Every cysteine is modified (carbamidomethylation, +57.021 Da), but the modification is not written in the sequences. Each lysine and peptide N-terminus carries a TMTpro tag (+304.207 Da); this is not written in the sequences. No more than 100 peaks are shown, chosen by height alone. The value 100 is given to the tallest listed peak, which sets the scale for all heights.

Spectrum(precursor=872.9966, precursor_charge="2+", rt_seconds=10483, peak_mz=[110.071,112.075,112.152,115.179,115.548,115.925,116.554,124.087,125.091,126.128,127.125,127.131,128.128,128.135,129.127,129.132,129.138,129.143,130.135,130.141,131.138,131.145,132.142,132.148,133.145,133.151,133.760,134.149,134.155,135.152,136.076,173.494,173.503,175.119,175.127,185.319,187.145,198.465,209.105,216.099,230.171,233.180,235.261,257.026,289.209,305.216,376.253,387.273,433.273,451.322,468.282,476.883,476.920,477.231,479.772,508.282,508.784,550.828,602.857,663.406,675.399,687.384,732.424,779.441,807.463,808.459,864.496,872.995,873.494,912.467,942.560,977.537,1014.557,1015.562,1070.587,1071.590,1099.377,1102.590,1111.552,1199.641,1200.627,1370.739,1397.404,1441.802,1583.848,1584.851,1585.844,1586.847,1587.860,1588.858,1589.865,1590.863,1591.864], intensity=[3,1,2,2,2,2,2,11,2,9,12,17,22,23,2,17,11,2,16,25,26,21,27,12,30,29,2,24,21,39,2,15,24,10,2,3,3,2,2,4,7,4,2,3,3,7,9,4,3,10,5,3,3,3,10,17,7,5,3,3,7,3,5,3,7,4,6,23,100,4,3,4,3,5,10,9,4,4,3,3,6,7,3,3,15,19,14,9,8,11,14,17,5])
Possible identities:
- AGIEGPLLASEVER (0.99)
Modifications: only the fixed ones
Calculated mass: 1743.9692 Da
Precursor mass error: +5.4 ppm
Share of listed intensity explained: 51%
Bonds covered: 6 of 13
Observed mass: 1743.979 Da
Peaks accounted for:
- reporter, 126.128
- reporter, 127.125
- reporter, 127.131
- reporter, 128.128
- reporter, 128.135
- reporter, 129.127
- reporter, 129.132
- reporter, 129.138
- reporter, 129.143
- reporter, 130.135
- reporter, 130.141
- reporter, 131.138
- reporter, 131.145
- reporter, 132.142
- reporter, 132.148
- reporter, 133.145
- reporter, 133.151
- reporter, 134.149
- reporter, 134.155
- reporter, 135.152
- y1, 175.119
- cleaved tag, 305.216
- b1, 376.253
- b2, 433.273
- b4, 675.399
- b5, 732.424
- precursor++, 872.995
- b7, 942.560
- y10, 1070.587
- y10 13C, 1071.590

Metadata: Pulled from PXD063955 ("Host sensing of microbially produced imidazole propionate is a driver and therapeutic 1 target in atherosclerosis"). Biological source: Mus musculus. Proteolysis was carried out with trypsin. Instrument = Orbitrap Fusion; fragmentation = HCD.